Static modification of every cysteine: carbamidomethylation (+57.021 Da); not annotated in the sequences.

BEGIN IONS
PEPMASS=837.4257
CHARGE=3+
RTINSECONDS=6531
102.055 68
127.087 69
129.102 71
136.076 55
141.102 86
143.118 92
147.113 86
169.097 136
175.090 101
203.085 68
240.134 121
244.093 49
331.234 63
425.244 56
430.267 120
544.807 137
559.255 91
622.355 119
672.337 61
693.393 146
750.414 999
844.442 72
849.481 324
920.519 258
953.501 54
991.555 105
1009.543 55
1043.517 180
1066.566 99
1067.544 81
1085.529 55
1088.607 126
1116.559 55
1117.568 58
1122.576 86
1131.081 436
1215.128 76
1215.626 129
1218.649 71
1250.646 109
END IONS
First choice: GVGYGTPDQPLPIVSGQDAEVPSVK
Certainty: strong, 90%
Runners-up: none
Chemical formula: C111H176N28O38; Theoretical neutral mass: 2509.2700 Da; Precursor mass error: -5.9 ppm; Protein: Solute-binding component of ABC transporter (RL3617, Q1MD71); Measured neutral mass: 2509.255 Da
Assignments: 147.113 is y1; 430.267 is y4; 844.442 is y8; 1116.559 is y11; 1215.626 is y12; 1085.529 is b11; 129.102 is a2; 102.055 is imm(E); 136.076 is imm(Y); 1117.568 is y11+i
Probably co-isolated: AMENLLQKDPSINVIHTINEPAAVGAYQALK, charge 4, m/z 837.95; its peaks: 203.085 is b2; 331.234 is y3; 559.255 is b5; 622.355 is y5; 672.337 is b6; 693.393 is y6; 750.414 is y7; 849.481 is y8; 920.519 is y9; 991.555 is y10; 1043.517 is b9; 1088.607 is y11

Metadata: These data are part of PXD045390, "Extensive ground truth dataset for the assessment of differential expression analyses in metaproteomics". Proteins were digested with trypsin. Instrument: Orbitrap Exploris 480; fragmentation: HCD.